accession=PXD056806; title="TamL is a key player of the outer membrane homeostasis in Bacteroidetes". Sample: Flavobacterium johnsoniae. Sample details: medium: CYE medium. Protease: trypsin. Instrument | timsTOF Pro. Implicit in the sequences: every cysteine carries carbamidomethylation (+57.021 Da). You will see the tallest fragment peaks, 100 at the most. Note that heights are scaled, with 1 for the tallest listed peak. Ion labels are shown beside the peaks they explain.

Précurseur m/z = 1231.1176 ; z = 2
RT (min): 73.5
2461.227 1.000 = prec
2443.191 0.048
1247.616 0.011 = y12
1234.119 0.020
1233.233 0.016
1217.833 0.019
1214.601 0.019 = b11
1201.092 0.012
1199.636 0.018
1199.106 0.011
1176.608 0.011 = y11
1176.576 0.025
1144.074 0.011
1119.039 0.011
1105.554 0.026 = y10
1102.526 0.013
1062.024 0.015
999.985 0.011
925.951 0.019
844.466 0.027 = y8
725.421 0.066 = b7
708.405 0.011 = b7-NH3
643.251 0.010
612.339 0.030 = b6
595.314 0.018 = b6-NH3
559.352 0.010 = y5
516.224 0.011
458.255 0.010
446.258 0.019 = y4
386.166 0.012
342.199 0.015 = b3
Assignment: LIDNGVLCVTEAANM[+15.9949]PSTLDAIK
Estimated confidence: 90%
Mods: oxidation on M15
Calculated mass: 2460.2240 Da
Precursor mass error: -1.4 ppm
Intensity explained: 81%
Bonds covered: 9 of 22
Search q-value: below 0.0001